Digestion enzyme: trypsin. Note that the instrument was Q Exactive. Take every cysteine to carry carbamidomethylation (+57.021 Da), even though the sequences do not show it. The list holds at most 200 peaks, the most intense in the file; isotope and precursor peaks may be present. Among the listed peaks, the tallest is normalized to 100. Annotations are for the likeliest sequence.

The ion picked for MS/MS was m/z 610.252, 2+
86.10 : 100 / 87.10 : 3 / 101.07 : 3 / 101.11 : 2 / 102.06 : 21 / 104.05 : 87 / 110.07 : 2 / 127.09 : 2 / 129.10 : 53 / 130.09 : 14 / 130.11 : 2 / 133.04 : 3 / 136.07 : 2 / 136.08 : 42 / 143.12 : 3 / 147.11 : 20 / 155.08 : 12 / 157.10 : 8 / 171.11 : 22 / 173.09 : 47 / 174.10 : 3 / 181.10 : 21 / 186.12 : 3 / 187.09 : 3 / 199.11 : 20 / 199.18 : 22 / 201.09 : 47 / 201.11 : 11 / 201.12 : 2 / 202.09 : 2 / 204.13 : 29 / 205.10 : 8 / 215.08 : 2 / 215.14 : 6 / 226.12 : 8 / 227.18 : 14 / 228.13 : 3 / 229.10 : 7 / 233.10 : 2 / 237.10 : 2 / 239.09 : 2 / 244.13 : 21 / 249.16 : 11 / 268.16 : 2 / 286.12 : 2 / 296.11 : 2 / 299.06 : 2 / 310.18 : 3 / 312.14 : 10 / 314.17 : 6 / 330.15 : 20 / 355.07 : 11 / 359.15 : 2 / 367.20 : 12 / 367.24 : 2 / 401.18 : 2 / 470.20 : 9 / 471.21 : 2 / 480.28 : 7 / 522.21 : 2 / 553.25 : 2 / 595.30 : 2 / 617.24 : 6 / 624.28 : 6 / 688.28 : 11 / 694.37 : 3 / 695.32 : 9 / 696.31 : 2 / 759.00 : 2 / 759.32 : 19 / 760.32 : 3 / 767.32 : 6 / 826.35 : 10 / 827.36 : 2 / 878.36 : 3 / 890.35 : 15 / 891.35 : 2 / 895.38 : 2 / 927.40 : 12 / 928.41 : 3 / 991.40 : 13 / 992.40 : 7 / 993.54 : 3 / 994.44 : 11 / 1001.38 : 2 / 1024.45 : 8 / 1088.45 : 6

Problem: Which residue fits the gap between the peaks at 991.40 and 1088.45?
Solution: For a gap of 97.05, the match is proline (P), with residue mass 97.05.

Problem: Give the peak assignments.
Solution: 101.11 = imm K, 104.05 = imm M, 129.10 = y1-H2O+, 130.09 = y1-NH3+, 130.11 = y1-H2O+ isotope, 133.04 = imm C(cam), 136.08 = imm Y, 147.11 = y1+, 201.11 = a2+, 229.10 = b2+, 310.18 = y2+, 312.14 = b3-H2O+, 330.15 = b3+, 401.18 = internal-PTMA, 470.20 = y3+, 471.21 = y3+ isotope, 553.25 = y4-CH4SO+, 617.24 = y4+, 624.28 = y5-CH4SO+, 688.28 = y5+, 695.32 = y6-CH4SO+, 759.32 = y6+, 760.32 = y6+ isotope, 890.35 = y7+, 891.35 = y7+ isotope, 927.40 = y8-CH4SO+, 928.41 = y8-CH4SO+ isotope, 991.40 = y8+, 992.40 = y8+ isotope, 1024.45 = y9-CH4SO+, 1088.45 = y9+

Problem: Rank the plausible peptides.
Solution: MPTMAAM(+15.99)CYK
Probability: 99%
Could also be: n/a